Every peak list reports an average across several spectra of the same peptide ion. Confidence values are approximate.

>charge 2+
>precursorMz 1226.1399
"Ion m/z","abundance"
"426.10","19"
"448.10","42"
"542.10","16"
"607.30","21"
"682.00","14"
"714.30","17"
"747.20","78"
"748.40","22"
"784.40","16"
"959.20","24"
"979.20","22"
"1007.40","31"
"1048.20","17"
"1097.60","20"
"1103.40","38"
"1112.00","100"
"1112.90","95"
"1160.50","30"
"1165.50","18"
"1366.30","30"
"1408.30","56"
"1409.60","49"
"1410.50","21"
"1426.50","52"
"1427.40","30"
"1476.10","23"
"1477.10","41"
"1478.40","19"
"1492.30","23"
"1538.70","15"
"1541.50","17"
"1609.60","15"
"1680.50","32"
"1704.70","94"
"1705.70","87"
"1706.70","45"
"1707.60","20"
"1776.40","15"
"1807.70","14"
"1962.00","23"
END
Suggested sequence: LDEILAVAAEPTLRPDIADADSR
Conf.: tentative
Peak labels: y4 448.10, y7 747.20, y9 959.20, y13 1426.50, y13^2+ 714.30, y21^2+ 1112.00, b16 1704.70, y15-NH3 1609.60, b10-H2O 1007.40, y13 13C 1427.40, b16 13C 1705.70

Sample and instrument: Sample organism: Rattus norvegicus. Fragmentation used: CID. Fragment tolerance: 0.5 m/z.